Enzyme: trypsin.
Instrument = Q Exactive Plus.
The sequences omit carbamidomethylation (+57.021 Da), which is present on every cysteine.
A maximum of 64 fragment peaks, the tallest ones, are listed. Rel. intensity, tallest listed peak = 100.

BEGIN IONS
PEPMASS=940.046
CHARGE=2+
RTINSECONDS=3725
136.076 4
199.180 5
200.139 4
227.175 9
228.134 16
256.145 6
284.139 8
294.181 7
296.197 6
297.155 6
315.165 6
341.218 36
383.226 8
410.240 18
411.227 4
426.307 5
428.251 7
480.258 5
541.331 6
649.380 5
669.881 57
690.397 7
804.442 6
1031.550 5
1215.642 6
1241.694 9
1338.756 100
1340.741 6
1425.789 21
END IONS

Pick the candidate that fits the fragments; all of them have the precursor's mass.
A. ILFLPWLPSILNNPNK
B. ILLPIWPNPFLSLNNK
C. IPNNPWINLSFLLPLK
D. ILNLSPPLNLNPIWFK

ILNLSPPLNLNPIWFK, labeled D.

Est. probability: 0.99
Peaks accounted for: a2 199.180 | internal LN-CO 200.139 | b2 227.175 | internal LN 228.134 | y2 294.181 | internal NLS-H2O 297.155 | internal NLS 315.165 | b3 341.218 | internal LNLS 428.251 | y3 480.258 | b5 541.331 | y11++ 669.881 | y5 690.397 | y6 804.442 | y10 1241.694 | y11 1338.756 | y12 1425.789